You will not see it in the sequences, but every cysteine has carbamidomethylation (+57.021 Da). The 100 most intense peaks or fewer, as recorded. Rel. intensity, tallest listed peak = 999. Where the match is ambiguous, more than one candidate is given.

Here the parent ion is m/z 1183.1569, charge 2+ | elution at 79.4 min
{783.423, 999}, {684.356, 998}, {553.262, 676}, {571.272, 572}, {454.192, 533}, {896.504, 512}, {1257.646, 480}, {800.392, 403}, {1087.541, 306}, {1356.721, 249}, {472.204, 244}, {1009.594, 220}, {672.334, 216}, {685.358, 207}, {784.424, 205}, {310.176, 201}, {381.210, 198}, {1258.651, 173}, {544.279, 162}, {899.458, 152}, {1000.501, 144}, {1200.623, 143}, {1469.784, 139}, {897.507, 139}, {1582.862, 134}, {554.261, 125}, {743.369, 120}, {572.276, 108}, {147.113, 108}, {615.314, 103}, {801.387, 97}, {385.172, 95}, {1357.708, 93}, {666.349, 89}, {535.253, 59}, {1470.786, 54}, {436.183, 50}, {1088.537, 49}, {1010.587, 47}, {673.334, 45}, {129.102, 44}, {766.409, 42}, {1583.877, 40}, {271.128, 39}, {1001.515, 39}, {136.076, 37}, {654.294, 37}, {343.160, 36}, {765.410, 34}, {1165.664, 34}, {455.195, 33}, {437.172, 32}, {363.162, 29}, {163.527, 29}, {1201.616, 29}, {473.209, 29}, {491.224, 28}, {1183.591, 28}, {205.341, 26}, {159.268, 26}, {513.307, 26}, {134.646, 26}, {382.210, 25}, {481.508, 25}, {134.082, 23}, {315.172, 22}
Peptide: [Acetyl]-IDNSVLVLIVGLSTVGAGAYAYK
Match probability: 0.90
Molecular formula: C109H177N25O33; Mass error: +2.2 ppm; Explained intensity: 93%; Source protein: Apoptosis-inducing factor 1, mitochondrial (AIFM1, O95831); Observed mass: 2364.299 Da; Residues the ladder does not order: I1-D2
Assignments:
mz,ion
129.102,y(1)-H2O
136.076,imm Y
147.113,y(1)
271.128,b(2)
310.176,y(2)
381.210,y(3)
382.210,y(3) isotope
385.172,b(3)
454.192,b(4)-H2O
455.195,b(4)-H2O isotope
472.204,b(4)
473.209,b(4) isotope
544.279,y(4)
553.262,b(5)-H2O
554.261,b(5)-H2O isotope
571.272,b(5)
572.276,b(5) isotope
615.314,y(5)
666.349,b(6)-H2O
672.334,y(6)
673.334,y(6) isotope
684.356,b(6)
685.358,b(6) isotope
743.369,y(7)
765.410,b(7)-H2O
766.409,b(7)-NH3
783.423,b(7)
784.424,b(7) isotope
800.392,y(8)
896.504,b(8)
897.507,b(8) isotope
899.458,y(9)
1000.501,y(10)
1009.594,b(9)
1087.541,y(11)
1088.537,y(11) isotope
1165.664,b(11)
1200.623,y(12)
1201.616,y(12) isotope
1257.646,y(13)
1258.651,y(13) isotope
1356.721,y(14)
1469.784,y(15)
1470.786,y(15) isotope
1582.862,y(16)
1583.877,y(16) isotope

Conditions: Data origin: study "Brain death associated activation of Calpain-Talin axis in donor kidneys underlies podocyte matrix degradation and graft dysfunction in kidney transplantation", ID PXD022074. Biological source: Homo sapiens. Sample details: run type: fraction series; material: kidney cortex biopsy, pooled; fraction: gel slice 11. Protein digestion was performed with trypsin. Data acquired on Q Exactive HF.